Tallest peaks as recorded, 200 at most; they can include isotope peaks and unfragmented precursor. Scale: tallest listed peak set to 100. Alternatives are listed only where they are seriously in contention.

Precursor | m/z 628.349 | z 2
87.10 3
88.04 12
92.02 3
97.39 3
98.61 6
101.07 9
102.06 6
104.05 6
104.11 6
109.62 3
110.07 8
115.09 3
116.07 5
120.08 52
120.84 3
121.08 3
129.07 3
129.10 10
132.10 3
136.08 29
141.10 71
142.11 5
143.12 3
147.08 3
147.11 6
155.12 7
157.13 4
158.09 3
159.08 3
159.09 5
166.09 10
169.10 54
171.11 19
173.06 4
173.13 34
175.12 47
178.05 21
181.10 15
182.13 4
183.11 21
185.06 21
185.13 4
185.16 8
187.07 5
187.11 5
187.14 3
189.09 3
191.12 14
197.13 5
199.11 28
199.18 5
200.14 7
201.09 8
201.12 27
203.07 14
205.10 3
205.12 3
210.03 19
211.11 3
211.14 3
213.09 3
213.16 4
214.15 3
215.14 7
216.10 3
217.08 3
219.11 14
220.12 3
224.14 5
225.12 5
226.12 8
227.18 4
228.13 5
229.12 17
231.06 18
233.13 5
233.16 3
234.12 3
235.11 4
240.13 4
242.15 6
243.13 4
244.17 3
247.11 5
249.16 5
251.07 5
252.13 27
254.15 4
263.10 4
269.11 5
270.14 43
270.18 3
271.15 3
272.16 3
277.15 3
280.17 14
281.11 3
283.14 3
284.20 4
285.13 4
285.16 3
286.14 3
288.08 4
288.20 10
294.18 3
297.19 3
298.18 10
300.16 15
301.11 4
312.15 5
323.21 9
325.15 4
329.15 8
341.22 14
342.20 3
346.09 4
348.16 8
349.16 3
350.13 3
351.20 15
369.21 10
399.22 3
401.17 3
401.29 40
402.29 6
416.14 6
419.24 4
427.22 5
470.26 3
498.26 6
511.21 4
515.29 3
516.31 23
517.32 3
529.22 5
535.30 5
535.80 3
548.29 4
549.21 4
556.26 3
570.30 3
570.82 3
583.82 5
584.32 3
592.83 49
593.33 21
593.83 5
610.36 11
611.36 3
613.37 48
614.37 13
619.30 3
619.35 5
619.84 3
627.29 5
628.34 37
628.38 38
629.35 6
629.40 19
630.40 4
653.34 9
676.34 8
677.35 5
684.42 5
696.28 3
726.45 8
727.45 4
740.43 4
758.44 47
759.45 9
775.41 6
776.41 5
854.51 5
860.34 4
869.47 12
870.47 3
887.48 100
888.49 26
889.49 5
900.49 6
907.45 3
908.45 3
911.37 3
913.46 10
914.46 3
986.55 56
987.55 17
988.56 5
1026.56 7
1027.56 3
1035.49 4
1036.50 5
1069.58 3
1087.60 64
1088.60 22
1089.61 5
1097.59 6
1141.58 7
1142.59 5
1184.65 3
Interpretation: APTVEELDLLR
Certainty: confident
Modified residues: none
Molecular formula: C55H94N14O19
Monoisotopic mass: 1254.6820 Da
Intensity explained: 55%
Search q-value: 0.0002
Organism: Porites lobata
Order taken from the database: E6-L7
Annotated peaks:
88.04,D immonium
102.06,E immonium
141.10,a2
142.11,a2+i
158.09,y1-NH3
169.10,b2
171.11,int. PT-CO
173.13,int. TV-CO
175.12,y1
181.10,int. PT-H2O
183.11,int. TV-H2O
199.11,int. PT
199.18,int. LL-CO
201.12,int. TV
211.11,int. VE-H2O
215.14,int. EL-CO
225.12,int. EL-H2O
227.18,int. LL
229.12,int. VE
242.15,a3
243.13,int. EL
252.13,b3-H2O
270.14,b3
271.15,b3+i
280.17,int. PTV-H2O
288.20,y2
298.18,int. PTV
341.22,a4
342.20,int. LDL
351.20,b4-H2O
369.21,b4
401.29,y3
402.29,y3+i
427.22,int. PTVE
470.26,a5
498.26,b5
516.31,y4
517.32,y4+i
535.30,y9-H2O^2
535.80,y9-H2O^2+i
556.26,int. PTVEE
583.82,y10-H2O^2
584.32,y10-H2O^2+i
592.83,y10^2
593.33,y10^2+i
593.83,y10^2+2i
619.35,parent-H2O^2
619.84,parent-H2O^2+i
740.43,y6-H2O
758.44,y6
759.45,y6+i
869.47,y7-H2O
887.48,y7
888.49,y7+i
889.49,y7+2i
986.55,y8
987.55,y8+i
988.56,y8+2i
1069.58,y9-H2O
1087.60,y9
1088.60,y9+i
1089.61,y9+2i
1184.65,y10

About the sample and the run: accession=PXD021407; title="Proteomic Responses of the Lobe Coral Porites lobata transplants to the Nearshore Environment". The sample was taken from Porites lobata. The sample: material: coral fragment; extract: host S9 post-mitochondrial protein fraction, tryptic digest. Digestion was done with trypsin. Data were collected with HCD fragmentation on Q Exactive.